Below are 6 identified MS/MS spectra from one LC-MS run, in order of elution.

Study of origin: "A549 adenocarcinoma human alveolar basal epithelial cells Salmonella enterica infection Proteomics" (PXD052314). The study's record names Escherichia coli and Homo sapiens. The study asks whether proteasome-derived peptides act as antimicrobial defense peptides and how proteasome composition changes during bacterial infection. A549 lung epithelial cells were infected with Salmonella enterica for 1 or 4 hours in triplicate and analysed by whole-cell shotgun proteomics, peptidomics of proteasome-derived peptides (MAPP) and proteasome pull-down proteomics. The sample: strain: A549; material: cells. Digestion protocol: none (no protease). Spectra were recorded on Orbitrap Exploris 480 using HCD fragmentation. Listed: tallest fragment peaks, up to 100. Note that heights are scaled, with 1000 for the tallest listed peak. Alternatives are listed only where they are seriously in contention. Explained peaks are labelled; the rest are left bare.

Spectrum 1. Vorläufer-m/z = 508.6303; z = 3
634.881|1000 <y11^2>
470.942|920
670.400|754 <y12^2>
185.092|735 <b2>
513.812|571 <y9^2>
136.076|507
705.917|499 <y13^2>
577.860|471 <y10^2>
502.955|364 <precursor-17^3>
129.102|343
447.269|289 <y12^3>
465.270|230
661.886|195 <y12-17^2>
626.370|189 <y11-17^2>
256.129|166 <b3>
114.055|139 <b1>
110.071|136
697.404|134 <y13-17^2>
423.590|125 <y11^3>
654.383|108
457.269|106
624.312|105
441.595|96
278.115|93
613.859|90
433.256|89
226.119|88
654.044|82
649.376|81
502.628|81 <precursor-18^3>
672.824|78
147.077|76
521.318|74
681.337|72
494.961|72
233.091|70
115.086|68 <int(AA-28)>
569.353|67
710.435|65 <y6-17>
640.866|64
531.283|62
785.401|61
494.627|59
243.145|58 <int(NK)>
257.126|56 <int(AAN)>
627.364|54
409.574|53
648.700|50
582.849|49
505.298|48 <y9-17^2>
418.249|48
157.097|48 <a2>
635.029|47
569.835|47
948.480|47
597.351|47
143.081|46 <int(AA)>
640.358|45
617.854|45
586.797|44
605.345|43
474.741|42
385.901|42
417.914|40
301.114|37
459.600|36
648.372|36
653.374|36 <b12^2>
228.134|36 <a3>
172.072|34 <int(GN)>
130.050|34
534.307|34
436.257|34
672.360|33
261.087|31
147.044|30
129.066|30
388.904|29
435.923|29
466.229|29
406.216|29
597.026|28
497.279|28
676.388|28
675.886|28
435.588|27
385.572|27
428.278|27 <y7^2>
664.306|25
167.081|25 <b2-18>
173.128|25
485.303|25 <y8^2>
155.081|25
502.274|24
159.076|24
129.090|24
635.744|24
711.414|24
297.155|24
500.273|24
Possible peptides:
1) (+42.01)-AAANKGNKPRVRSI	99%
Modifications: acetylation on the N-terminus

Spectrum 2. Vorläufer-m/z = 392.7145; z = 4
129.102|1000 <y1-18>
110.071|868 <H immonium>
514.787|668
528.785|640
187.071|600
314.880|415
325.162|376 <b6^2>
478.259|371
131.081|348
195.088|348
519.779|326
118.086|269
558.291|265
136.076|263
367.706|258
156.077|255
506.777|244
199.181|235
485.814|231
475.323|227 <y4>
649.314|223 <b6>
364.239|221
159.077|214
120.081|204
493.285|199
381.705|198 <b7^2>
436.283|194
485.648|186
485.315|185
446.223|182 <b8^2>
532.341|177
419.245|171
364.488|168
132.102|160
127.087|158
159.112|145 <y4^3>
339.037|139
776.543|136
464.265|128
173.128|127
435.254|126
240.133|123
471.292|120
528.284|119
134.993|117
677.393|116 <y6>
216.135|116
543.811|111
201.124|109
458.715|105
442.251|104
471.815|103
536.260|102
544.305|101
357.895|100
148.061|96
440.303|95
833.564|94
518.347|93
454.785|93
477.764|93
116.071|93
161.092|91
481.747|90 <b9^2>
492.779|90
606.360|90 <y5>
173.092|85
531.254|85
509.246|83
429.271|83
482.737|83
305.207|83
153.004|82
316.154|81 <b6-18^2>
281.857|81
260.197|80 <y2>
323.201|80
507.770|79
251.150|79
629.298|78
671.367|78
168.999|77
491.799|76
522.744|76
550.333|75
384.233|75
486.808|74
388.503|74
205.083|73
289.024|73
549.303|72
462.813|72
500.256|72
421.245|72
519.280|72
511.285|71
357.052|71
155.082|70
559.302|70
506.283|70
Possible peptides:
1) PRHGSNIEAMSKLK	90%
Modifications: none

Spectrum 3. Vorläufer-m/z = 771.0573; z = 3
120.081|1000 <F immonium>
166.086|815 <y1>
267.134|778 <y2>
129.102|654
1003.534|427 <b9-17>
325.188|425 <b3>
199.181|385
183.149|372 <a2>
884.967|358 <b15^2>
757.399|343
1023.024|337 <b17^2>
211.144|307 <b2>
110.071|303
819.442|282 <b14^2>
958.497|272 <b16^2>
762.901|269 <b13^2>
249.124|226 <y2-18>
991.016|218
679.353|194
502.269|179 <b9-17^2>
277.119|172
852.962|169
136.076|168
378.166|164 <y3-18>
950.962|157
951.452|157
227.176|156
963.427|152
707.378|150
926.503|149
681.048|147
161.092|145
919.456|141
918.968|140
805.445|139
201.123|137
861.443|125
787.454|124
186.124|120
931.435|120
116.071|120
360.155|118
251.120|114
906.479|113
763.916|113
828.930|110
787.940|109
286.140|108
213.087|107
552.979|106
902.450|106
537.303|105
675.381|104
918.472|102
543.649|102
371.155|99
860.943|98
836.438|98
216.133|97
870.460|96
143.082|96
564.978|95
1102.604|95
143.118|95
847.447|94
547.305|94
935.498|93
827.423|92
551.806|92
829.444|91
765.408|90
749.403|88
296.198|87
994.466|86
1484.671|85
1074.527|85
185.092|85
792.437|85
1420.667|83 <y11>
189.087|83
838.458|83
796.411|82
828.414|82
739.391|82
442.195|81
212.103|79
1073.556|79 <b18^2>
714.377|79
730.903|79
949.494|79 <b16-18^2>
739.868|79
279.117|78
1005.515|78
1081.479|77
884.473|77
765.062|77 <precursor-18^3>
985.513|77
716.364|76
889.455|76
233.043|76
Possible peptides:
1) PLNPKANREKM(+15.99)TQIMFETF	99%
Modifications: oxidation on M11

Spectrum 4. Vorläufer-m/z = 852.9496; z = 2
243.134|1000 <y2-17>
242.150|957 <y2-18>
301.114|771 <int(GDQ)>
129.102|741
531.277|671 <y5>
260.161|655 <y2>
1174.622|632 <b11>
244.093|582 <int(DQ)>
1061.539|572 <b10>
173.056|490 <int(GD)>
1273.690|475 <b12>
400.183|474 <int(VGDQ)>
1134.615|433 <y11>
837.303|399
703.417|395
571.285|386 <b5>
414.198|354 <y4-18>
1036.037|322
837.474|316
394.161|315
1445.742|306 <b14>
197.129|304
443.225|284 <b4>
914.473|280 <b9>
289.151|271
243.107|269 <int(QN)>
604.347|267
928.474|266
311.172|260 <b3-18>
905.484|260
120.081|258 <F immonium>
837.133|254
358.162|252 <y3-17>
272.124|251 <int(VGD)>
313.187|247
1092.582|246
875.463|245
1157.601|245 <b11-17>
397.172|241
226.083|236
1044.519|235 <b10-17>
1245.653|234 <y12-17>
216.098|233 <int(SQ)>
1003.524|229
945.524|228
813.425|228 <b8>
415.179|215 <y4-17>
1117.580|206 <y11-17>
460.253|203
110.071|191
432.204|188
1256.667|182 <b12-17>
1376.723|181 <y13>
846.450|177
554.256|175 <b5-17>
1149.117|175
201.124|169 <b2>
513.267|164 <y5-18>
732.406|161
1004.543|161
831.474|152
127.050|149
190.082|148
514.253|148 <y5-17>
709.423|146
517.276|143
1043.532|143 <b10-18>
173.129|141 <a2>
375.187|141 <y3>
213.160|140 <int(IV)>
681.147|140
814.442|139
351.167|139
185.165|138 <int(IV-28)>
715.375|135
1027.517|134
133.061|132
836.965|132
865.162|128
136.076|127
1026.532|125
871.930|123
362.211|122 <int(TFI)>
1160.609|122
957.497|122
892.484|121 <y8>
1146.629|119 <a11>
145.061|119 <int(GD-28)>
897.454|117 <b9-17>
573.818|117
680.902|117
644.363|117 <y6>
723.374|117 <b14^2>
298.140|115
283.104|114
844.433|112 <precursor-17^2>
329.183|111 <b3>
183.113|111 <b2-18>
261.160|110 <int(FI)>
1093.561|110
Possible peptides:
1) LSQNQGGKTFIVGDQI	99%
Modifications: none

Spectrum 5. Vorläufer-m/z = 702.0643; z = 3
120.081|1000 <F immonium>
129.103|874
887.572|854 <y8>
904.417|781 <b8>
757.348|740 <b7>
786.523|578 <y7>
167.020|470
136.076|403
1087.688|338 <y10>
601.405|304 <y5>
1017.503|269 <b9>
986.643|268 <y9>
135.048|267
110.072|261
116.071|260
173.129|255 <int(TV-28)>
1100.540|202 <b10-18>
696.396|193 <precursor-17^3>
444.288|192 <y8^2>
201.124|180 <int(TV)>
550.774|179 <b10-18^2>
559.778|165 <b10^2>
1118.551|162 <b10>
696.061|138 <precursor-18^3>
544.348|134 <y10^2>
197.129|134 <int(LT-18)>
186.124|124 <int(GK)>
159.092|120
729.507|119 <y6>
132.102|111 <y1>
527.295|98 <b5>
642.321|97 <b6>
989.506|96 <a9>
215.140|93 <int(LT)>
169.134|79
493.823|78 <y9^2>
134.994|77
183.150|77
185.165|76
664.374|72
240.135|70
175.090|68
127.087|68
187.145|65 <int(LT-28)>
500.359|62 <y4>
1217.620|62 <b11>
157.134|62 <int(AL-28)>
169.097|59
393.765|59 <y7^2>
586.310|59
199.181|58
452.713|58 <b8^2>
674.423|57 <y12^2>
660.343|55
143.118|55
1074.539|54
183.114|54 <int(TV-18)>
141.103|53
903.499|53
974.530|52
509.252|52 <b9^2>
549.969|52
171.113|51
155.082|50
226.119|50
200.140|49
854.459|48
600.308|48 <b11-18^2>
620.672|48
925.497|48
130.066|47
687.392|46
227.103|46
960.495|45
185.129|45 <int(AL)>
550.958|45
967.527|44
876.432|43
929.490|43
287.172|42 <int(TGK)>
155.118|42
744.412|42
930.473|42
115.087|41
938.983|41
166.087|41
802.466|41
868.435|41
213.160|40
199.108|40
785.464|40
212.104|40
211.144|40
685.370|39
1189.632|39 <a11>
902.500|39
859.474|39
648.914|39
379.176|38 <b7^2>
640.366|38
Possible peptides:
1) RALADDDFLTVTGKTVRLL	99%
Modifications: none

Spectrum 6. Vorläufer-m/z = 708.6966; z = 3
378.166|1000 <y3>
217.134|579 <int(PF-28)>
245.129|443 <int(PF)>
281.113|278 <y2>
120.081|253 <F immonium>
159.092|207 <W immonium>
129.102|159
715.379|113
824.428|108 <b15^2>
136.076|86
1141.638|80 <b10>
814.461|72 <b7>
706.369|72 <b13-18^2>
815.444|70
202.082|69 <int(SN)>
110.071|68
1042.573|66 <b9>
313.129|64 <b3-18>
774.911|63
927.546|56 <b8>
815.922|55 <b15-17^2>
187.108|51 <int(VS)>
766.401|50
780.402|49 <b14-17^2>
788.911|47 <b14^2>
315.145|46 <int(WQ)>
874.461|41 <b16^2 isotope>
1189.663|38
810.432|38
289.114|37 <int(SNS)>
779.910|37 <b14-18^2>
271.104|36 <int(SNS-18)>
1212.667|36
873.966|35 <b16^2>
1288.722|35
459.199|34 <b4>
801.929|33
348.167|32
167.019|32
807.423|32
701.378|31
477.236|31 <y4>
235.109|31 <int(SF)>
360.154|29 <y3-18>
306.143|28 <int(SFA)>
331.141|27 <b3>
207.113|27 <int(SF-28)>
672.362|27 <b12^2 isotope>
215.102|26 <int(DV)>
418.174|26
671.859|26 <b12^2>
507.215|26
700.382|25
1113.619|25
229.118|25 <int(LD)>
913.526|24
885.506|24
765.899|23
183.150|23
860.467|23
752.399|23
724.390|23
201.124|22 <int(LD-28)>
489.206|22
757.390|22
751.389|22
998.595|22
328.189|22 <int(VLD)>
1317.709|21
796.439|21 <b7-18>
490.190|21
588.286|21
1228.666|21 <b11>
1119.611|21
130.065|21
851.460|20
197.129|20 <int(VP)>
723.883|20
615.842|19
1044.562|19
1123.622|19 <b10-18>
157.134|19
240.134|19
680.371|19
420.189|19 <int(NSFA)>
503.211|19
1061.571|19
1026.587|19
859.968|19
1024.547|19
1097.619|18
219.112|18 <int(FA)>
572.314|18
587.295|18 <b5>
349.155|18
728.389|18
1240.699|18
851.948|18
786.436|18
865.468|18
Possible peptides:
1) GSWQKKVLDVSNSFAVPFD	99%
Modifications: none